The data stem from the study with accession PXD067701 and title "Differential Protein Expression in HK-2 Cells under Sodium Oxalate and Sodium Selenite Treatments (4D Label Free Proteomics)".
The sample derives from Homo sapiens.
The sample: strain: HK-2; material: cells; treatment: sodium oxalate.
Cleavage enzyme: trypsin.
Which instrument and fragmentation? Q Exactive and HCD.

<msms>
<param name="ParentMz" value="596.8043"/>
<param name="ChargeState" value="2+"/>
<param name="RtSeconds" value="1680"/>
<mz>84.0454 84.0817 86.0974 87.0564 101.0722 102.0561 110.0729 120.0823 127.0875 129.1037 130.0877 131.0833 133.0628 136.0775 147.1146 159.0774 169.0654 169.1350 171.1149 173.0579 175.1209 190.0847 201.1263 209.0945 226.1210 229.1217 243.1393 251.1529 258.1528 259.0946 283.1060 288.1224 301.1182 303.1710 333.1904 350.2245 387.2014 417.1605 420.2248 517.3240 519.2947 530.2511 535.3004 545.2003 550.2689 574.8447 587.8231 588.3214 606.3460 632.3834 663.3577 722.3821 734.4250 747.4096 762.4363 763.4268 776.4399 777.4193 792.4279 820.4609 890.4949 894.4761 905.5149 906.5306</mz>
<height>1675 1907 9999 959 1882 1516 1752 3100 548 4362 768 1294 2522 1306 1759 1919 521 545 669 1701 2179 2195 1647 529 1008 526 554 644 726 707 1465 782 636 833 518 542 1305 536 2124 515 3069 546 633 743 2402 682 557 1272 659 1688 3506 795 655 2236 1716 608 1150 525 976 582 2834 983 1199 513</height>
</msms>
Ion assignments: 175.1209 -> y1 +R | 387.2014 -> y3 +PD | 550.2689 -> y4 +Y | 663.3577 -> y5 +I | 776.4399 -> y6 +L | 159.0774 -> b2 +SA | 288.1224 -> b3 +E | 530.2511 -> b5 +EL | 131.0833 -> a2 | 84.0454 -> immonium E-H2O | 86.0974 -> immonium L/I | 102.0561 -> immonium E | 136.0775 -> immonium Y
Top hit: SAEELIYPDR
Posterior probability: 99%
Monoisotopic mass: 1191.5772 Da; Matched intensity: 32%; Bond coverage: 7 of 9; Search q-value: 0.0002; Organism: Homo sapiens; Observed mass: 1191.594 Da